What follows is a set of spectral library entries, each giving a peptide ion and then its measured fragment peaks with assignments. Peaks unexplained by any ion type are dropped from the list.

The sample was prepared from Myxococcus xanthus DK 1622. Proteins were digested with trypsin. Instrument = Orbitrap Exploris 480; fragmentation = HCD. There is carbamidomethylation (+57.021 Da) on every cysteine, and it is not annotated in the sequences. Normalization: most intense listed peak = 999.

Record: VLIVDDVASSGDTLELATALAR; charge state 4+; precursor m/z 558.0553
326.245	183	b3
330.131	108	int(VDD)
359.241	266	y3
425.314	85	b4
429.203	110	int(VDDV)
430.276	334	y4
443.214	133	int(IVDD)
531.325	999	y5
584.358	147	y6-18
602.364	833	y6
655.365	377	b6
697.439	150	y7-18
715.452	456	y7
754.441	209	b7
826.483	189	y8-18
827.476	112	y8-17
844.490	426	y8
957.586	109	y9
Probability: 0.99

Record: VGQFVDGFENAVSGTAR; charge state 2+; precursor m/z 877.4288
257.162	43	a3
272.124	28	int(VDG)
276.134	39	int(QF)
285.156	438	b3
333.157	115	int(GQF)
347.207	24	y3
362.170	25	int(FVD)
375.201	22	int(QFV)
387.203	56	y4-17
404.228	251	y4
415.198	37	b4-17
432.224	303	b4
491.258	301	y5
503.298	84	a5
531.296	95	b5
590.327	120	y6
646.323	64	b6
661.365	97	y7
735.355	26	y14(2+)
775.408	195	y8
790.379	49	y15-18(2+)
850.407	21	b8
868.424	49	precursor-18(2+)
886.437	21	y9-18
904.449	295	y9
1051.519	145	y10
1091.522	28	y11-17
1108.540	520	y11
1164.542	35	b11
1205.560	39	y12-18
1206.541	43	y12-17
1223.567	999	y12
1322.635	456	y13
1469.705	264	y14
Probability: 0.99